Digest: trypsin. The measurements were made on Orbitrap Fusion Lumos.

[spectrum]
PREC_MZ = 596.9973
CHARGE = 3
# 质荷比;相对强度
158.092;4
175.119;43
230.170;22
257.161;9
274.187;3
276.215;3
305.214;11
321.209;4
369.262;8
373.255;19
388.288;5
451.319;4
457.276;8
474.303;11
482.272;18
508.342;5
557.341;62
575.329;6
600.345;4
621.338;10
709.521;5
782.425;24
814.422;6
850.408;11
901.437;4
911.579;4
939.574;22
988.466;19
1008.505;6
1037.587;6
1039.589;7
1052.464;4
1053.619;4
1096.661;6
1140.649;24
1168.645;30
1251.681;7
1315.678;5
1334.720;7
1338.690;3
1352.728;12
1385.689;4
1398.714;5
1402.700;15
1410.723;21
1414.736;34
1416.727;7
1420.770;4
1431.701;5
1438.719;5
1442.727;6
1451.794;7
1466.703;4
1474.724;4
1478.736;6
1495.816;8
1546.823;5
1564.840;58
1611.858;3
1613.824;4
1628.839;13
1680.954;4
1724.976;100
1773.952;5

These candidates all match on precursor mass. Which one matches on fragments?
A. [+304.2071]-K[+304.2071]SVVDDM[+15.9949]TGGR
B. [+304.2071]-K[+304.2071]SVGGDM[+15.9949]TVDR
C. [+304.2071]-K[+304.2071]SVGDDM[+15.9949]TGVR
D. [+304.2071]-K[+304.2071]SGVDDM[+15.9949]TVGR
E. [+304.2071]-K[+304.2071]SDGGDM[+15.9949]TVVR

Candidate E: [+304.2071]-K[+304.2071]SDGGDM[+15.9949]TVVR. The counts of b and y ions that match are 3 for A, 3 for B, 4 for C, 3 for D and 13 for E.

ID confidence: almost certain, 99%
Explained peaks: 557.341 y5-CH4SO, 175.119 y1, 1168.645 b6, 1140.649 a6, 939.574 b3, 373.255 y3, 988.466 y10-CH4SO, 1352.728 b8-CH4SO, 850.408 y8, 305.214 intact tag, 474.303 y4, 621.338 y5, 257.161 y2-NH3, 369.262 b1²⁺, 457.276 y4-NH3, 1451.794 b9-CH4SO, 1251.681 b7-CH4SO, 1416.727 b8, 1398.714 b8-H2O, 709.521 a1, 1315.678 b7, 901.437 y9-CH4SO, 1052.464 y10, 158.092 y1-NH3, 911.579 a3, 1053.619 b5, 274.187 y2